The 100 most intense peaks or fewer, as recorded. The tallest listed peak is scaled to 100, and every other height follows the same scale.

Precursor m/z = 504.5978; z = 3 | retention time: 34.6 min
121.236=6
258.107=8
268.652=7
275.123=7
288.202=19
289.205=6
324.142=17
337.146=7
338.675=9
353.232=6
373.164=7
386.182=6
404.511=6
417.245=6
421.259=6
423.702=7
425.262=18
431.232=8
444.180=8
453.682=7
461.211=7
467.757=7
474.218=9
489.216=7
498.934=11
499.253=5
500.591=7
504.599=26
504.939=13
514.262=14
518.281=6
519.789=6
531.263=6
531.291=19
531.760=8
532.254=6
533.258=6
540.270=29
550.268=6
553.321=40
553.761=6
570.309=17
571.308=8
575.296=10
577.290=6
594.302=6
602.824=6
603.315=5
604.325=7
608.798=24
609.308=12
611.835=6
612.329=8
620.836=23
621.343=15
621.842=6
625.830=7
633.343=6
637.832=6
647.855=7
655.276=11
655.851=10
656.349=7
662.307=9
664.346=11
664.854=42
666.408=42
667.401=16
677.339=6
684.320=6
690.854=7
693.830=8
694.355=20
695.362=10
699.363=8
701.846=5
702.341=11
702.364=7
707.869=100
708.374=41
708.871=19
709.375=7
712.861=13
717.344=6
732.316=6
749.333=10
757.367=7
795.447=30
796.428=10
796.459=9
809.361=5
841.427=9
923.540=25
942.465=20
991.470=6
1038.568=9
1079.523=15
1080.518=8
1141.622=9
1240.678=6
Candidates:
- PSSTTDKELQHIR [near certain, 99%]
Elemental formula: C63H106N20O23
Mass error: -1.6 ppm
Share of listed intensity explained: 44%
Neutral mass: 1510.772 Da
Peptide ends: one end was not made by the enzyme
Marked peaks:
  268.652 y4-NH3(2+)
  288.202 y2
  289.205 y2 iso1
  423.702 b8(2+)
  425.262 y3
  474.218 b5
  504.599 precursor(3+)
  519.789 y8(2+)
  553.321 y4
  570.309 y9(2+)
  611.835 y10-H2O(2+)
  612.329 y10-NH3(2+)
  620.836 y10(2+)
  621.343 y10(2+) iso1
  621.842 y10(2+) iso2
  655.851 y11-NH3(2+)
  656.349 y11-NH3(2+) iso1
  664.346 y11(2+)
  666.408 y5
  699.363 y12-NH3(2+)
  707.869 y12(2+)
  708.374 y12(2+) iso1
  708.871 y12(2+) iso2
  709.375 y12(2+) iso3
  717.344 b7
  795.447 y6
  923.540 y7
  1038.568 y8
  1240.678 y10

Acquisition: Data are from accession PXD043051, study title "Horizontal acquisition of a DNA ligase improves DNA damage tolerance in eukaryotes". Sample origin: Adineta vaga. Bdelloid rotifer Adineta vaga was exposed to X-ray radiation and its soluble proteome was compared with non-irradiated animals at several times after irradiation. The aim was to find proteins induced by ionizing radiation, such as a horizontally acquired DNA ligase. Recorded for this sample: material: whole animal soluble protein extract. The proteins underwent trypsin digestion. MS used: timsTOF Pro.